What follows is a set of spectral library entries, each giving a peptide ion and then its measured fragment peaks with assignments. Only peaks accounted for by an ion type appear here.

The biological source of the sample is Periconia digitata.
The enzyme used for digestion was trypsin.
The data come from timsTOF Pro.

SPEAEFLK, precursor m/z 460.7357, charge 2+
260.192 30 y2
298.135 24 int(PEA)
330.129 20 int(EAE)
348.152 56 int(AEF)
390.198 21 int(EFL)
407.265 38 y3
408.211 46 y7-18(2+)
427.178 80 int(PEAE)
451.734 18 p-18(2+)
477.197 34 int(EAEF)
496.199 15 b5-18
514.211 36 b5
518.295 27 y4-18
536.303 150 y4
574.242 121 int(PEAEF)
607.340 482 y5
643.270 54 b6-18
661.278 72 b6
687.325 44 int(PEAEFL)
718.374 229 y6-18
736.383 999 y6
746.369 44 a7
774.359 15 b7
833.434 931 y7
Certainty: 0.99

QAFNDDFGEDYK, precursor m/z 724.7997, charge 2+
425.196 210 y3
551.713 157 y9(2+)
554.245 261 y4
611.259 444 y5
616.747 218 y10-17(2+)
673.263 280 b6-18
674.242 148 b6-17
758.329 885 y6
838.332 164 b7
873.360 743 y7
988.384 999 y8
1024.375 145 b9
1085.404 147 y9-17
1102.429 248 y9
1122.419 216 b10-17
1139.436 215 b10
1249.507 521 y10
1284.488 192 b11-18
Certainty: 0.99

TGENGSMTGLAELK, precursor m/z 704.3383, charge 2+
389.235 25 y3
460.276 16 y4
529.184 40 b6-17
546.205 23 b6
630.377 108 y6
677.262 52 b7
695.335 51 p-18(2+)
695.830 150 p-17(2+)
731.424 158 y7
862.467 190 y8
932.484 24 y9-17
1006.528 35 y10
1120.565 74 y11
1131.474 38 b12-17
1407.682 999 p
Certainty: 0.99